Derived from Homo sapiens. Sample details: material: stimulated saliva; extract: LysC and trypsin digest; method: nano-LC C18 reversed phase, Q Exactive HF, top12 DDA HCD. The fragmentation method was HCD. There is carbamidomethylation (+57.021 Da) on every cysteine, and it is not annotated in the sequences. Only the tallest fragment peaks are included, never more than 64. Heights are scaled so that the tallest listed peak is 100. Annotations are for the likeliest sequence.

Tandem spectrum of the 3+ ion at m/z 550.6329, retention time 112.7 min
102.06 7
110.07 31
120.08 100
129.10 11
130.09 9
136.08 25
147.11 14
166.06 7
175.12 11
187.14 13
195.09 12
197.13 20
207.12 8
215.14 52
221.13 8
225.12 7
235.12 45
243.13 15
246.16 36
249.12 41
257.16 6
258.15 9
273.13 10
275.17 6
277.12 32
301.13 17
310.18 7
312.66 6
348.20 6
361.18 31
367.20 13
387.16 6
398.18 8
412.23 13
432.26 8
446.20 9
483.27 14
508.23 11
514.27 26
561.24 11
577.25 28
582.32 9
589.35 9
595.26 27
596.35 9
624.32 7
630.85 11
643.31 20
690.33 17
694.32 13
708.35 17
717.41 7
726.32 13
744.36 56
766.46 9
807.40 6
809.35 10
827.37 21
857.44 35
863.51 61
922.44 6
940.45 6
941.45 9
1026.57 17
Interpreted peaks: 120.08 (F immonium), 863.51 (y8), 249.12 (a2), 277.12 (b2), 110.07 (H immonium), 136.08 (Y immonium), 1026.57 (y9), 147.11 (y1), 483.27 (y4), 412.23 (y3), 630.85 (y11^2), 129.10 (y1-H2O), 130.09 (y1-NH3), 596.35 (y5), 258.15 (y2-NH3), 941.45 (b8), 766.46 (y7), 582.32 (y10^2), 589.35 (int(PGLLAH)), 432.26 (y8^2), 398.18 (int(PHY)), 102.06 (E immonium), 624.32 (b5), 275.17 (y2), 312.66 (b5^2), 257.16 (y2-H2O), 348.20 (int(LPH))
Candidate peptides:
1. FELPHYPGLLAHQK, 0.99
Mods: none
Elemental formula: C79H116N20O19
Calculated monoisotopic mass: 1648.8726 Da
Precursor mass error: +2.6 ppm
Cleavages seen: 12 of 13
Observed mass: 1648.877 Da